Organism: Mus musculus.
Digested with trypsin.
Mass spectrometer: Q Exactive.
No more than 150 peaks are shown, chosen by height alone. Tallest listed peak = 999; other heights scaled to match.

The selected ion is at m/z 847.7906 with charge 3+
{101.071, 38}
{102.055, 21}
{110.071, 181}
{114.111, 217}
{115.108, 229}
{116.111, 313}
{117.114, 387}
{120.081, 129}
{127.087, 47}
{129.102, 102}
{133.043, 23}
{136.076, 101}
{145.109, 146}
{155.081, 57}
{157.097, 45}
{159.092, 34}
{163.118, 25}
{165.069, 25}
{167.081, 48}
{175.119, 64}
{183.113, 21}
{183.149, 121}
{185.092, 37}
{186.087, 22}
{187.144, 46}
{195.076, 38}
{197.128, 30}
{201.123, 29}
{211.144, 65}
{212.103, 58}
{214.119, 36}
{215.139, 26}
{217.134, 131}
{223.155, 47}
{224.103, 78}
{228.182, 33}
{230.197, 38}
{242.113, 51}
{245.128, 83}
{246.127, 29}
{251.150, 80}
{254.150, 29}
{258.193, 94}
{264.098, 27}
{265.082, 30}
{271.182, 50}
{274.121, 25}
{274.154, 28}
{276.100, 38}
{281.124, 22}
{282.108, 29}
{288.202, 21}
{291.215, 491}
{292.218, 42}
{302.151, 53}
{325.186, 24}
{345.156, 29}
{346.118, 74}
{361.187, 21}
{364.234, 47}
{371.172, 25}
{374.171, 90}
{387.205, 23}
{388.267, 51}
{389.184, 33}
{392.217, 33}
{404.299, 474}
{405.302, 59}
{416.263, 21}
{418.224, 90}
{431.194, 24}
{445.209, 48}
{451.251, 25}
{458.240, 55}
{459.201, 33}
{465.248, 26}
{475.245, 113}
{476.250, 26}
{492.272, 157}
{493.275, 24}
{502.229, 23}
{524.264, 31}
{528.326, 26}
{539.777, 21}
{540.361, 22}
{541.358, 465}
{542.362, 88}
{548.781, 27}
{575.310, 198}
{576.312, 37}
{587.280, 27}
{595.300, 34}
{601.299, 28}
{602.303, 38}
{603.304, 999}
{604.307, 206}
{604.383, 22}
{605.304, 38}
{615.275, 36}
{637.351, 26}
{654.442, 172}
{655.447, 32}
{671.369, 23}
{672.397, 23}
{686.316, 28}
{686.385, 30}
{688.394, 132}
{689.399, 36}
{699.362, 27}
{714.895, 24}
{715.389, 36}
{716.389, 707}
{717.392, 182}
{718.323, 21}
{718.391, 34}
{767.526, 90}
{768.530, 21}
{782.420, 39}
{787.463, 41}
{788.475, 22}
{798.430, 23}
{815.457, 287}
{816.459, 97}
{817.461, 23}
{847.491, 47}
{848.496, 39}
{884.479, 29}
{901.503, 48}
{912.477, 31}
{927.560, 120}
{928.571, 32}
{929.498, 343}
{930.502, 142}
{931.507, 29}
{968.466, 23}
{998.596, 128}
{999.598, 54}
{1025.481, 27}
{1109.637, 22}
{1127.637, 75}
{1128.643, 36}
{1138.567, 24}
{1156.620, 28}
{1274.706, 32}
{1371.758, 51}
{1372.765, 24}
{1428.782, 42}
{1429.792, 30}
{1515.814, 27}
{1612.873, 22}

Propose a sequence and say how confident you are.
(itraq4)-LC(cam)GQLVNPSGPFEAC(cam)LLHLK(itraq4) (prob. 99%)

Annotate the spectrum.
imm. Q at 101.071 | imm. E at 102.055 | imm. H at 110.071 | reporter at 114.111 | reporter at 115.108 | reporter at 116.111 | reporter at 117.114 | imm. F at 120.081 | int GP-CO at 127.087 | imm. C(cam) at 133.043 | tag ion at 145.109 | int GP at 155.081 | int PS-CO at 157.097 | int PS-H2O at 167.081 | int PS at 185.092 | int GQ at 186.087 | int NP at 212.103 | int VN at 214.119 | int PF-CO at 217.134 | int LH-CO at 223.155 | int PSG-H2O at 224.103 | a1 at 230.197 | int PSG at 242.113 | int PF at 245.128 | int C(cam)L-CO at 246.127 | int LH at 251.150 | b1 at 258.193 | y3 2+ at 271.182 | int C(cam)L at 274.121 | y1 at 291.215 | y1 13C at 292.218 | int GPF at 302.151 | int C(cam)GQ at 346.118 | int LLH at 364.234 | int PFE at 374.171 | int C(cam)LL at 387.205 | int SGPF at 389.184 | y2 at 404.299 | y2 13C at 405.302 | b2 at 418.224 | int GPFE at 431.194 | int PFEA at 445.209 | int AC(cam)LL at 458.240 | int C(cam)GQL at 459.201 | b3 at 475.245 | b3 13C at 476.250 | int C(cam)LLH at 524.264 | y3 at 541.358 | y3 13C at 542.362 | a4 at 575.310 | a4 13C at 576.312 | b4 at 603.304 | b4 13C at 604.307 | int PSGPFE at 615.275 | y4 at 654.442 | y4 13C at 655.447 | y10 2+ at 686.385 | a5 at 688.394 | a5 13C at 689.399 | b5-NH3 at 699.362 | y11 2+ at 714.895 | b5 at 716.389 | b5 13C at 717.392 | int PFEAC(cam)L at 718.323 | b5 13C2 at 718.391 | y5 at 767.526 | y5 13C at 768.530 | a6 at 787.463 | b6-NH3 at 798.430 | b6 at 815.457 | b6 13C at 816.459 | b6 13C2 at 817.461 | a7 at 901.503 | b7-NH3 at 912.477 | y6 at 927.560 | y6 13C at 928.571 | b7 at 929.498 | b7 13C at 930.502 | b7 13C2 at 931.507 | y7 at 998.596 | y7 13C at 999.598 | y8 at 1127.637 | y8 13C at 1128.643 | y9 at 1274.706 | y10 at 1371.758 | y10 13C at 1372.765 | y11 at 1428.782 | y11 13C at 1429.792 | y12 at 1515.814 | y13 at 1612.873